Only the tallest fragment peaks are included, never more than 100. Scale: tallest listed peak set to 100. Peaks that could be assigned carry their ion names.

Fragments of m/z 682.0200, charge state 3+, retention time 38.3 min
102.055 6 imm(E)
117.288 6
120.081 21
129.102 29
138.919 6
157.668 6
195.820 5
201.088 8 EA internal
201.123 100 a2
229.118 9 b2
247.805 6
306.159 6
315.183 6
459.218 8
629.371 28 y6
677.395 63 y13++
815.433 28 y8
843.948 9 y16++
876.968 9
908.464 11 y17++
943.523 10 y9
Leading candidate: DIEAM(+15.99)DPSILKGEPATGKR, probable
Modified residues: oxidation on M5
Molecular formula: C86H146N24O31S
Precursor mass error: +3.7 ppm
Share of listed intensity explained: 72%
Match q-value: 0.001
Organism: Homo sapiens
Measured neutral mass: 2043.038 Da
Order not shown by the fragments: D1-I2, A4-D6, P7-L10, G12-E13, P14-R19

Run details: Biological source: Homo sapiens. Experimental condition: run type: fraction series; material: kidney cortex biopsy, pooled; fraction: gel slice 09. Digestion: trypsin. Spectra were acquired on Q Exactive HF.